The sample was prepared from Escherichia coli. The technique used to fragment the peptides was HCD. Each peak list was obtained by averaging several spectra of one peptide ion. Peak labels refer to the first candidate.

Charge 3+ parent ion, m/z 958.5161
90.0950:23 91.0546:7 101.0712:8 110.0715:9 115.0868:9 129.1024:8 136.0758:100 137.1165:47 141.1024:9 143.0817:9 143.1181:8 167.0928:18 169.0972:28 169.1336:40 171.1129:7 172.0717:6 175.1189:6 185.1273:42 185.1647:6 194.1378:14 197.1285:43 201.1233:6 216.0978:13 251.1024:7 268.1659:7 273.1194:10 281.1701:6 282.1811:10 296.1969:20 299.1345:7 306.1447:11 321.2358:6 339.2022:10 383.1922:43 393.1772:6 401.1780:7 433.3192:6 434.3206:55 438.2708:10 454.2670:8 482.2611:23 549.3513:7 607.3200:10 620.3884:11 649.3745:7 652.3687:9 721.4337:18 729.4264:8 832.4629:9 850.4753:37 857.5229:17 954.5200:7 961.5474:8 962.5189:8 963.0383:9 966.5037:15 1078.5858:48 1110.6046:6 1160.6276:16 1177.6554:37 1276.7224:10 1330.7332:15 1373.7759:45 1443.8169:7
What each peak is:
mz,ion
175.1189,y1 +R
143.0817,b2 +AA
306.1447,b3 +Y
393.1772,b4 +S
954.5200,b10
1110.6046,b12 +GV
115.0868,a2
136.0758,immonium Y
Peptide: AAYSSGK(+8.01)PAIGVGAGNTPVVIDETADIK(+8.01)R (low)